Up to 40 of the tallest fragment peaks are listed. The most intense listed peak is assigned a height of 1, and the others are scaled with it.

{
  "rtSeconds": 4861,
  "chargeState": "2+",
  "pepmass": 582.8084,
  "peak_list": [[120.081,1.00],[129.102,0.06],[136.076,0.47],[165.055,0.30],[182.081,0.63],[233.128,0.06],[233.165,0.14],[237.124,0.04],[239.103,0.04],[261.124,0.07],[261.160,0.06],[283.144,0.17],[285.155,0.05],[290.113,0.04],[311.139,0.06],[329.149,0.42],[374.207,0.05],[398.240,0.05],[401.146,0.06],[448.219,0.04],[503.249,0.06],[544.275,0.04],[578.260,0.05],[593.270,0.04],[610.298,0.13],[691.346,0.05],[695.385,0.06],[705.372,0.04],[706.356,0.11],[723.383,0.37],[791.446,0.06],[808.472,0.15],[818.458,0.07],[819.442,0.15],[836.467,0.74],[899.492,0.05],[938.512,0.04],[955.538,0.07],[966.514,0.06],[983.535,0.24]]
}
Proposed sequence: KFYNGLLFY (prob. 99%)
Precursor mass error: +0.6 ppm; Backbone bonds with an ion: 4 of 8; From protein: WASH complex subunit 4 (WASHC4, Q2M389); Order taken from the database: K1-G5
Fragment assignments: [(120.081, "Imm-F"), (136.076, "Imm-Y"), (182.081, "y1"), (233.165, "internal-LF-CO"), (261.160, "internal-LF"), (285.155, "internal-NGL"), (311.139, "y2-H2O"), (329.149, "y2"), (398.240, "internal-NGLL"), (448.219, "internal-YNGL"), (593.270, "b5-NH3"), (610.298, "b5"), (695.385, "a6"), (705.372, "b6-H2O"), (706.356, "b6-NH3"), (723.383, "b6"), (808.472, "a7"), (818.458, "b7-H2O"), (819.442, "b7-NH3"), (836.467, "b7"), (955.538, "a8"), (966.514, "b8-NH3"), (983.535, "b8")]

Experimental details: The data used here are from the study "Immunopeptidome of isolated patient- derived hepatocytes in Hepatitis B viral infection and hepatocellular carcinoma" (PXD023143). The sample is from Homo sapiens. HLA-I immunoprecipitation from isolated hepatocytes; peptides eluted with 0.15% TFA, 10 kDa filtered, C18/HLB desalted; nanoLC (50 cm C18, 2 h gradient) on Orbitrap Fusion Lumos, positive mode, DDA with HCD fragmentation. Experimental condition: extract: HLA-I bound peptides (immunoprecipitation). Digestion enzyme: none used. Recorded with HCD fragmentation (instrument: Orbitrap Fusion Lumos).